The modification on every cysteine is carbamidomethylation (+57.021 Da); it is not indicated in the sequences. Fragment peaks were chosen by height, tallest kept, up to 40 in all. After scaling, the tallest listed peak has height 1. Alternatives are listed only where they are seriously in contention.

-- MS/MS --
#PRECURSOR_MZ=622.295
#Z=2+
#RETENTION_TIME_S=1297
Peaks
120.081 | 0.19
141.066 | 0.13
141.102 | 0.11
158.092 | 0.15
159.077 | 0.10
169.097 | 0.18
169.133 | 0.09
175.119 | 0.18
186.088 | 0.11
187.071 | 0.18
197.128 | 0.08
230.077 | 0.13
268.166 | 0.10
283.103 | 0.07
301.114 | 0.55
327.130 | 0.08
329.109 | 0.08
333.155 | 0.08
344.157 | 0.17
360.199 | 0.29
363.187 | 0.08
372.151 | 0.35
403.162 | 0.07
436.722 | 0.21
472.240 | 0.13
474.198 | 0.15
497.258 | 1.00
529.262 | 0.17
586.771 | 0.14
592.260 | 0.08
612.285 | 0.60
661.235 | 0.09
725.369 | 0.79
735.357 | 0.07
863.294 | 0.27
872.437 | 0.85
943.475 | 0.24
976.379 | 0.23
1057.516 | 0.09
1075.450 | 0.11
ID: ADNAFLDHGQR (prob. 0.99)
Modified residues: none; Calculated mass: 1242.5741 Da; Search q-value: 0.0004; Cleavage: one end was not made by the enzyme
What each peak is: 175.119 y1 | 360.199 y3 | 497.258 y4 | 612.285 y5 | 725.369 y6 | 363.187 y6(2+) | 872.437 y7 | 436.722 y7(2+) | 943.475 y8 | 472.240 y8(2+) | 1057.516 y9 | 529.262 y9(2+) | 586.771 y10(2+) | 187.071 b2 | 301.114 b3 | 372.151 b4 | 158.092 y1-NH3 | 283.103 b3-H2O | 159.077 a2 | 344.157 a4 | 186.088 int(NA) | 230.077 int(DN) | 333.155 int(NAF) | 120.081 imm(F)

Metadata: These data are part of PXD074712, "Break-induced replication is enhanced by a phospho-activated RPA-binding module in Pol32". Species in the dataset: Escherichia coli and Saccharomyces cerevisiae. Recorded for this sample: material: recombinant Trx-Pol32 RBM (aa 248-264) fusion protein expressed in E. coli; treatment: in vitro kinase reaction with TAP-tagged Cdc5. The protease here was trypsin. The peptide ions were fragmented by HCD; the mass spectrometer was Orbitrap Exploris 480.